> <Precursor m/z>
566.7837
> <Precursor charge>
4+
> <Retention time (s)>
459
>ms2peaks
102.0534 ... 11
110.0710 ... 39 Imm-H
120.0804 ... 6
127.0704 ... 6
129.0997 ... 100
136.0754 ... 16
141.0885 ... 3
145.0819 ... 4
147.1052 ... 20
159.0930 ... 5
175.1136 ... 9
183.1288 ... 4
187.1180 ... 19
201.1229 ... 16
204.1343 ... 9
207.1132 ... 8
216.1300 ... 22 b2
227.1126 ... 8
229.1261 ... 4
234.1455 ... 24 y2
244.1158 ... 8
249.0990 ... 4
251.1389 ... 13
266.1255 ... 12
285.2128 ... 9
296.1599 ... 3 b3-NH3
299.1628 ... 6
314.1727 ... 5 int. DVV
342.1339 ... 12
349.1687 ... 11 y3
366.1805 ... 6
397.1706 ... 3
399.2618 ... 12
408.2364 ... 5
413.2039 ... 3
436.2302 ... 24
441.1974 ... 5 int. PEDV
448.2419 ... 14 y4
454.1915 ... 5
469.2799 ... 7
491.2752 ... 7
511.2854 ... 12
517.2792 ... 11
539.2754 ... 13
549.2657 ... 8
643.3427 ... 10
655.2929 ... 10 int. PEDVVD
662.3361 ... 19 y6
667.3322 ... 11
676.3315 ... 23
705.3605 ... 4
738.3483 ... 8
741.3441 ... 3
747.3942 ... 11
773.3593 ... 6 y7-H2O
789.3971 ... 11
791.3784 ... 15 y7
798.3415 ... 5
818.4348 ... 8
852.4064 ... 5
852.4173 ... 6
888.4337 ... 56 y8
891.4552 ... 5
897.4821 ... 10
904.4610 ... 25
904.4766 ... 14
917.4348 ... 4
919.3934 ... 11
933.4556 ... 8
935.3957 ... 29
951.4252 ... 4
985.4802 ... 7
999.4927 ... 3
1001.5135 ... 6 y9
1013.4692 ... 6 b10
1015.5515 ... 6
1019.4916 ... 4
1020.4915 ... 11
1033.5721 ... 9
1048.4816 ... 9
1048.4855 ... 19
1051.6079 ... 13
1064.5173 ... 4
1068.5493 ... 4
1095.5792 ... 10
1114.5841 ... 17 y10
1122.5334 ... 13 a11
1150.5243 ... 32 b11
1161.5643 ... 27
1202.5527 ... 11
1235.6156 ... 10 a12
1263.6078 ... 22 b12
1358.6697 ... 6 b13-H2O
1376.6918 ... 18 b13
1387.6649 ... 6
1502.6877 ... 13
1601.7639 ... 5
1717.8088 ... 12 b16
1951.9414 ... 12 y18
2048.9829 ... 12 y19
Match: SKPSSSSQSHHILPEDVVDSK
Chance of being right: 0.99
Other contenders: n/a
Modifications: none | Formula: C95H154N28O36 | Precursor error: -1.0 ppm | Backbone bonds with an ion: 12 of 20 | Neutral mass: 2263.106 Da | Stretches of unproven order: S1-K2, S4-H10, S20-K21

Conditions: The digestion used trypsin.